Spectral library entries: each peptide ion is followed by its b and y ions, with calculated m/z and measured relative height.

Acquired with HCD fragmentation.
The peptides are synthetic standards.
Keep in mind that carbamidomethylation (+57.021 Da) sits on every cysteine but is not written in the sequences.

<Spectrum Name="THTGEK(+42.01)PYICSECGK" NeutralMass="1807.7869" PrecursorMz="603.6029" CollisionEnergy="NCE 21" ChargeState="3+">
<MZ>147.113 204.134 239.114 348.669 364.165 370.639 397.196 427.181 478.727 493.208 535.269 557.239 580.240 615.285 642.292 696.331 740.270 785.847 853.354 956.447 1016.418 1069.531 1113.470</MZ>
<h>10 20 40 210 40 130 160 130 509 50 380 619 210 90 10 519 999 20 370 340 90 90 230</h>
<ann>"y1+" "y2+" "b2+" "b6++" "y3+" "y6++" "b7++" "y7++" "b8++" "y4+" "b9++" "y9++" "y5+" "b10++" "y10++" "b6+" "y6+" "y13++" "y7+" "b8+" "y8+" "b9+" "y9+"</ann>
</Spectrum>

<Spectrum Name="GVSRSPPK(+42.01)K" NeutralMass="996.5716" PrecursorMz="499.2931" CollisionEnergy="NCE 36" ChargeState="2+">
<MZ>147.113 292.661 317.218 400.230 487.262 841.489 851.473</MZ>
<h>999 470 390 360 440 350 919</h>
<ann>"y1+" "b6++" "y2+" "b4+" "b5+" "y7+" "b8+"</ann>
</Spectrum>

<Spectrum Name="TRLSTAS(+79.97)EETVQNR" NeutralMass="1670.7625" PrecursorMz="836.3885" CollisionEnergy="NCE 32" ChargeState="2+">
<MZ>175.119 258.156 289.162 371.240 417.220 458.272 516.289 559.320 617.337 630.357 746.379 875.422</MZ>
<h>939 509 310 330 609 210 320 200 919 490 539 999</h>
<ann>"y1+" "b2+" "y2+" "b3+" "y3+" "b4+" "y4+" "b5+" "y5+" "b6+" "y6+" "y7+"</ann>
</Spectrum>

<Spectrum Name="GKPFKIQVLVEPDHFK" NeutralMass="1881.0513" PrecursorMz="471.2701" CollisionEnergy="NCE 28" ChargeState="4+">
<MZ>147.113 186.124 216.124 294.181 322.164 386.685 430.245 431.240 436.219 449.779 492.761 506.321 533.968 546.267 555.855 558.340 566.319 620.377 643.320 662.867 726.914 772.362 800.448 871.431 898.551 984.515 1011.635 1083.583</MZ>
<h>70 689 40 90 390 20 10 180 60 80 50 130 20 70 100 20 999 20 719 20 70 240 80 320 10 90 10 20</h>
<ann>"y1+" "b2+" "y3++" "y2+" "y5++" "y6++" "b4+" "y3+" "y7++" "b8++" "y8++" "b9++" "y13+++" "y4+" "b10++" "b5+" "y14+++" "b11++" "y5+" "y11++" "y12++" "y6+" "y13++" "y7+" "b8+" "y8+" "b9+" "y9+"</ann>
</Spectrum>

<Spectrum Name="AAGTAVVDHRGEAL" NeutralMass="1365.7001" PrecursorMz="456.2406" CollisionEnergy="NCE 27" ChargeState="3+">
<MZ>132.102 143.081 200.103 203.139 301.151 341.685 448.733 498.267 533.786 545.304 582.791 584.309 612.820 648.339 682.363 797.390 896.458 995.527 1066.564</MZ>
<h>30 310 30 20 30 20 60 110 180 30 30 100 999 350 120 140 170 40 20</h>
<ann>"y1+" "b2+" "b3+" "y2+" "b4+" "y6++" "y8++" "y9++" "y10++" "y5+" "b12++" "y11++" "y12++" "y13++" "y6+" "y7+" "y8+" "y9+" "y10+"</ann>
</Spectrum>

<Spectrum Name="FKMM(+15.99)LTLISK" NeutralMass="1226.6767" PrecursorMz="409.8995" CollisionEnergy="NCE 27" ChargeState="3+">
<MZ>147.113 234.145 276.171 277.627 347.229 384.693 407.211 460.313 476.764 540.811 554.247 561.361 667.331 674.445 768.378</MZ>
<h>350 999 100 140 649 160 70 699 80 380 320 470 120 130 100</h>
<ann>"y1+" "y2+" "b2+" "b4++" "y3+" "b6++" "b3+" "y4+" "y8++" "y9++" "b4+" "y5+" "b5+" "y6+" "b6+"</ann>
</Spectrum>

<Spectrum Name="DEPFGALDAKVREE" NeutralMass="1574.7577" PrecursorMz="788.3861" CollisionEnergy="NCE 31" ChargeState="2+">
<MZ>245.077 342.130 433.204 515.780 532.273 544.291 546.219 617.257 617.825 650.338 660.367 666.351 730.873 731.405 846.432 959.516 1030.553 1087.574 1143.568 1234.643 1331.695</MZ>
<h>80 50 70 20 50 100 30 30 90 20 50 999 60 150 150 170 80 210 10 90 80</h>
<ann>"b2+" "b3+" "y3+" "y9++" "y4+" "y10++" "b5+" "b6+" "y11++" "b12++" "y5+" "y12++" "y13++" "y6+" "y7+" "y8+" "y9+" "y10+" "b11+" "y11+" "y12+"</ann>
</Spectrum>

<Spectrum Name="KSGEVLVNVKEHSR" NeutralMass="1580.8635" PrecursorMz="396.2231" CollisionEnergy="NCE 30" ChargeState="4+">
<MZ>175.119 216.134 262.151 273.156 323.514 328.677 378.212 399.210 402.198 435.233 484.767 485.263 501.267 528.253 541.309 590.844 592.338 614.351 656.347 755.416 869.459</MZ>
<h>80 50 80 30 30 280 350 280 380 999 889 500 859 539 320 50 30 350 679 180 80</h>
<ann>"y1+" "b2+" "y2+" "b3+" "y8+++" "y5++" "y6++" "y3+" "b4+" "y7++" "y8++" "y13+++" "b5+" "y4+" "y9++" "y10++" "b11++" "b6+" "y5+" "y6+" "y7+"</ann>
</Spectrum>

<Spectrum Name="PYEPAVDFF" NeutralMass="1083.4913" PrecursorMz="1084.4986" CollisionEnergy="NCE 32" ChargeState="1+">
<MZ>261.123 313.155 390.166 487.219 558.256 657.324 695.340 772.351</MZ>
<h>529 70 999 180 390 160 529 160</h>
<ann>"b2+" "y2+" "b3+" "b4+" "b5+" "b6+" "y6+" "b7+"</ann>
</Spectrum>

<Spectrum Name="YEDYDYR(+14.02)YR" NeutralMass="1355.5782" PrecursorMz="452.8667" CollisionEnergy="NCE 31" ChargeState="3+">
<MZ>175.119 293.113 336.185 338.182 393.698 408.140 475.230 532.743 597.265 1019.411</MZ>
<h>80 50 999 50 70 20 559 669 709 10</h>
<ann>"y1+" "b2+" "y4++" "y2+" "y5++" "b3+" "y6++" "y7++" "y8++" "b7+"</ann>
</Spectrum>

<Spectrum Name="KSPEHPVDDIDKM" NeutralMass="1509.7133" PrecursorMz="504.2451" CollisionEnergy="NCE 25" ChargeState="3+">
<MZ>150.058 278.153 388.208 466.723 503.235 579.289 617.291 648.300 681.338 691.816 736.318 932.439</MZ>
<h>285 143 143 999 285 571 571 714 285 856 285 143</h>
<ann>"y1+" "y2+" "b7++" "y8++" "b9++" "b5+" "b11++" "y11++" "b12++" "y12++" "y6+" "y8+"</ann>
</Spectrum>

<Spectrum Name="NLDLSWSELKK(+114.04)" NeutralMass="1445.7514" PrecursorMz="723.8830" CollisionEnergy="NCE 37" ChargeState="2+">
<MZ>228.134 261.156 343.161 389.251 502.335 631.377 718.409 904.489 991.521 1104.605 1219.632</MZ>
<h>859 999 719 819 410 200 549 240 569 130 240</h>
<ann>"b2+" "y1+" "b3+" "y2+" "y3+" "y4+" "y5+" "y6+" "y7+" "y8+" "y9+"</ann>
</Spectrum>

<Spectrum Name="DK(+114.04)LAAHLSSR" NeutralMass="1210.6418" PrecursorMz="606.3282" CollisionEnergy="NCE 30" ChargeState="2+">
<MZ>175.119 262.151 349.183 358.172 371.204 427.746 462.267 471.256 542.293 548.815 599.326 613.330 670.363 741.400 750.389 854.484 863.473</MZ>
<h>110 50 200 230 40 110 210 250 110 270 440 50 509 999 90 889 100</h>
<ann>"y1+" "y2+" "y3+" "b2+" "y7++" "y8++" "y4+" "b3+" "b4+" "y9++" "y5+" "b5+" "y6+" "y7+" "b6+" "y8+" "b7+"</ann>
</Spectrum>